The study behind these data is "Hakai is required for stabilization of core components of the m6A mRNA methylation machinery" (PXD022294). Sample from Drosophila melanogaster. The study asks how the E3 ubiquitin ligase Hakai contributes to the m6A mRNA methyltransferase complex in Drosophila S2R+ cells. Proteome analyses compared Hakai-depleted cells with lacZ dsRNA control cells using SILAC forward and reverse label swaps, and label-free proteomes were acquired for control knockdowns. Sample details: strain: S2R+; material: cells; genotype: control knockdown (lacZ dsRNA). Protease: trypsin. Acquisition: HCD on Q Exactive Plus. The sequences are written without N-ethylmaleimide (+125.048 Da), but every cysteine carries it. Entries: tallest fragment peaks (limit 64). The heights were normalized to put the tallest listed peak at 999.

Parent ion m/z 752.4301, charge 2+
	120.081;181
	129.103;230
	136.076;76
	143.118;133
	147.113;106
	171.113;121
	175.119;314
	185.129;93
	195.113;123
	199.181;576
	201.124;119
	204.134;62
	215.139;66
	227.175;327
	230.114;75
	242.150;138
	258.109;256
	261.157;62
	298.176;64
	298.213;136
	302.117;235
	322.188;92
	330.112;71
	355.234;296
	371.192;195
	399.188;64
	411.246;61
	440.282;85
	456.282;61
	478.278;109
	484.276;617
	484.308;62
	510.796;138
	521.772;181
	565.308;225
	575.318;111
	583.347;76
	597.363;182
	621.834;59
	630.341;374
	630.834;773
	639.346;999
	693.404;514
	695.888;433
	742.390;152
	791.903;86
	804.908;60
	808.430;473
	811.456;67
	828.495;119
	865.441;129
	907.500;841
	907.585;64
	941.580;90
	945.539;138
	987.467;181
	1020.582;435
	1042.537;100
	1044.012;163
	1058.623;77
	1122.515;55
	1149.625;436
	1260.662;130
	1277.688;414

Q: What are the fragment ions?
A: Imm-F 120.081 | y1 175.119 | a2 199.181 | b2 227.175 | internal QE-28 230.114 | internal IQ 242.150 | internal QE 258.109 | y2 322.188 | b3 355.234 | internal IQE 371.192 | a4 456.282 | y4 478.278 | b4 484.276 | y9^2 510.796 | y5 565.308 | y10^2 575.318 | b5 597.363 | y11-18^2 630.341 | y11-17^2 630.834 | y11^2 639.346 | y6 693.404 | y12^2 695.888 | y7 808.430 | b7 811.456 | y8 907.500 | y9 1020.582 | y10 1149.625 | y11-17 1260.662 | y11 1277.688

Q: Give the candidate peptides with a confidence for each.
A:
* IIQEIVDKSGVFR | 99%

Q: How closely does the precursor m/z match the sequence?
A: Calculated m/z: 752.4301; error: 0.0 ppm.